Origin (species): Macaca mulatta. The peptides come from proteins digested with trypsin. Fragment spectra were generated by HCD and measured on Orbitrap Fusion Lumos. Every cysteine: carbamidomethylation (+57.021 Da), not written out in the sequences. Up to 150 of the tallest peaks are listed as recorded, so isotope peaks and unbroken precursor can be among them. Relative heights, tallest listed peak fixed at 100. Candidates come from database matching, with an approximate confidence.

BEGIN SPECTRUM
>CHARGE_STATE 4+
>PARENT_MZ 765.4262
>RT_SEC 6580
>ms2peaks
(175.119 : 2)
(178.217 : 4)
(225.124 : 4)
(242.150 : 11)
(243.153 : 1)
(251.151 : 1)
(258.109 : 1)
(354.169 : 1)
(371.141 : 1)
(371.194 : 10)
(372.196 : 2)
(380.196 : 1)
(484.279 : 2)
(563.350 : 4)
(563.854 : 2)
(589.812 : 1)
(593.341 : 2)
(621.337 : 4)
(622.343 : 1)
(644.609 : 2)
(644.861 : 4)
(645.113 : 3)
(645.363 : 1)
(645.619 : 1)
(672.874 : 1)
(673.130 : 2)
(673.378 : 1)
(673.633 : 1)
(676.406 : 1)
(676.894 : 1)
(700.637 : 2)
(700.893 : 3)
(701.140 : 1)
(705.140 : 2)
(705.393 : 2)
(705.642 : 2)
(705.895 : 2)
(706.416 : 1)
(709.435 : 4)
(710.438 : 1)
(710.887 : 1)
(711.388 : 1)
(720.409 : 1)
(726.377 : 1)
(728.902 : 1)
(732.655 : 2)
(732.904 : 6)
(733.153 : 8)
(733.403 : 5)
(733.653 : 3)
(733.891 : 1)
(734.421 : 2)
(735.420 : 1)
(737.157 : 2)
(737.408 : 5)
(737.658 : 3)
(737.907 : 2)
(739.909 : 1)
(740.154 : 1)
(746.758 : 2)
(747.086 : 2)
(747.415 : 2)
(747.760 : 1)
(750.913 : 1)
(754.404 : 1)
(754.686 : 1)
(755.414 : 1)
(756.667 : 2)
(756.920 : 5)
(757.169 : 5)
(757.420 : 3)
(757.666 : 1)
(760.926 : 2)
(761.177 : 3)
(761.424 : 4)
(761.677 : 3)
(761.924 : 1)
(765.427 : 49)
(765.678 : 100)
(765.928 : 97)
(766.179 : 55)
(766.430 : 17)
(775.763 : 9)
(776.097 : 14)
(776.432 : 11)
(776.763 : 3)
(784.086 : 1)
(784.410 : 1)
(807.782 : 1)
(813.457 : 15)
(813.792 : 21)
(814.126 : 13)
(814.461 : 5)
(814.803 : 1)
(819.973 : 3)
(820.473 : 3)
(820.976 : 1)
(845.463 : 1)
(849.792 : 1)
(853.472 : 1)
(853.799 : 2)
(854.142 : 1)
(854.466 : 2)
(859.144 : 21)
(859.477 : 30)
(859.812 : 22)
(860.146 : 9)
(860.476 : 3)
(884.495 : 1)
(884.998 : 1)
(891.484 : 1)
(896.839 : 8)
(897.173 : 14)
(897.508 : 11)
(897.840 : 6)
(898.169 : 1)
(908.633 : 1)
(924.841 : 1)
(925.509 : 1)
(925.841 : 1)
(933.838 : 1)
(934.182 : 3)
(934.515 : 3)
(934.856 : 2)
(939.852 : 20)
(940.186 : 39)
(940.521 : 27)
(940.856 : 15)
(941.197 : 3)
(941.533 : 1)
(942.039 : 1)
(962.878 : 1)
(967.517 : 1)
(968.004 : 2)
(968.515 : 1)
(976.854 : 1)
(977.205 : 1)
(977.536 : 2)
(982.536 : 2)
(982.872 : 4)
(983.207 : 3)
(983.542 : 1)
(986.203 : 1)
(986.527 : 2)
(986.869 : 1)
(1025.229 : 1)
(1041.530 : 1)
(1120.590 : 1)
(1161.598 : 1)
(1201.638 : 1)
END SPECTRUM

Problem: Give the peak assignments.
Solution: 175.12: y1, 709.44: y6, 563.35: y9++, 819.97: y14++, 884.50: y15++, 746.76: y19+++, 775.76: y20+++, 813.46: y21+++, 859.14: y22+++, 896.84: y23+++, 939.85: y24+++, 705.14: y24++++, 982.54: y25+++, 737.16: y25++++, 242.15: b2, 371.19: b3, 484.28: b4, 621.34: b5, 734.42: b6, 589.81: b10++, 710.89: b12++, 754.40: b13++, 854.47: b15++, 784.09: b20+++, 225.12: b2-NH3, 354.17: b3-NH3, 1161.60: b10-NH3, 593.34: a5, 760.93: parent-H2O++++, 761.18: parent-NH3++++, 765.43: parent++++, 251.15: internal LH, 258.11: internal QE, 380.20: internal ELH, 243.15: b2 iso1, 372.20: b3 iso1, 563.85: y9++ iso1, 622.34: b5 iso1, 705.39: y24++++ iso1, 705.64: y24++++ iso2, 705.90: y24++++ iso3, 710.44: y6 iso1, 711.39: b12++ iso1, 735.42: b6 iso1, 737.41: y25++++ iso1, 737.66: y25++++ iso2, 737.91: y25++++ iso3, 747.09: y19+++ iso1, 747.42: y19+++ iso2, 761.42: parent-NH3++++ iso1, 761.68: parent-NH3++++ iso2, 761.92: parent-NH3++++ iso3, 765.68: parent++++ iso1, 765.93: parent++++ iso2, 766.18: parent++++ iso3, 776.10: y20+++ iso1, 776.43: y20+++ iso2, 776.76: y20+++ iso3, 813.79: y21+++ iso1, 814.13: y21+++ iso2, 814.46: y21+++ iso3, 820.47: y14++ iso1, 820.98: y14++ iso2, 859.48: y22+++ iso1, 859.81: y22+++ iso2, 860.15: y22+++ iso3, 885.00: y15++ iso1, 897.17: y23+++ iso1, 897.51: y23+++ iso2, 897.84: y23+++ iso3, 940.19: y24+++ iso1, 940.52: y24+++ iso2, 940.86: y24+++ iso3, 982.87: y25+++ iso1, 983.21: y25+++ iso2, 983.54: y25+++ iso3

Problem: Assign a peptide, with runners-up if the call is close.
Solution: LQELHLSSNRLESLSPEFLRPVPQLR, confident